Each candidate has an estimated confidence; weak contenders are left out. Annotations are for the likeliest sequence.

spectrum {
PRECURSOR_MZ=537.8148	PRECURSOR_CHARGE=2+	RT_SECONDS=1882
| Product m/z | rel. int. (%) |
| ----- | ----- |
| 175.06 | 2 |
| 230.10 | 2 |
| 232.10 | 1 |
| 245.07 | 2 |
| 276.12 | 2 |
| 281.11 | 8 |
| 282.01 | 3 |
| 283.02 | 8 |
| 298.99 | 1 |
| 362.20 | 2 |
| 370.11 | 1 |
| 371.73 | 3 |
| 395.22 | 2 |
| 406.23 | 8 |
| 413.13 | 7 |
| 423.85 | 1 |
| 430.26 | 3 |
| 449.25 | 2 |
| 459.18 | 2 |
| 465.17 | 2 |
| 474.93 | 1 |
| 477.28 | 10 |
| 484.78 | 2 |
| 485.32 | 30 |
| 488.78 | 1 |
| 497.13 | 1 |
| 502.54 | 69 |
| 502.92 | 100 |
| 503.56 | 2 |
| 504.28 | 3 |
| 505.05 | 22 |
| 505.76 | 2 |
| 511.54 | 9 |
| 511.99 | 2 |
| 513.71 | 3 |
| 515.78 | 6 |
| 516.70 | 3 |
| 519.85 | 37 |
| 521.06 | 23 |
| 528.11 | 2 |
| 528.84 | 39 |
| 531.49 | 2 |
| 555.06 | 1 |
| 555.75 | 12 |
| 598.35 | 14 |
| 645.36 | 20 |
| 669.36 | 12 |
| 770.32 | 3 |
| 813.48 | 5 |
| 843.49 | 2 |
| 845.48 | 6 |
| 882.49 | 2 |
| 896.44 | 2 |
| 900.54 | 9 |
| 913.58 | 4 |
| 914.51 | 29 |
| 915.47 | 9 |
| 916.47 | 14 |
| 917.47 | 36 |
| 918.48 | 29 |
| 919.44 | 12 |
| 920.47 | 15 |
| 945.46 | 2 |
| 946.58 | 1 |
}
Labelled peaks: 528.84 = p-H2O(2+), 645.36 = b4, 598.35 = y6, 669.36 = y7, 477.28 = b2, 900.54 = b7, 406.23 = b1, 413.13 = y4-NH3, 813.48 = b6, 430.26 = y4, 175.06 = y1
Peptide: [TMTpro]-TAPAPASR (0.99)
Mods: a TMTpro tag on the N-terminus | Error: -0.3 ppm | Share of listed intensity explained: 19% | Cleavages seen: 5 of 7 | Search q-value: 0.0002 | Source protein: Uncharacterized protein (KY5_4994c, A0A291QEH9) | Position in protein: 6-13 | Protein's organism: Streptomyces formicae | Order taken from the database: P3-A4, P5-A6

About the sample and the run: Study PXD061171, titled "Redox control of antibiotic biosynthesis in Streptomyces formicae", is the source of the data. Sampled organism(s): Streptomyces formicae. Sample details: material: whole-cell biomass; medium: SFM agar; time: 5 days growth. Protein cleavage by trypsin. For these measurements the instrument was Orbitrap Eclipse and fragmentation was done by CID. Fragment m/z values are accurate only to about 0.5.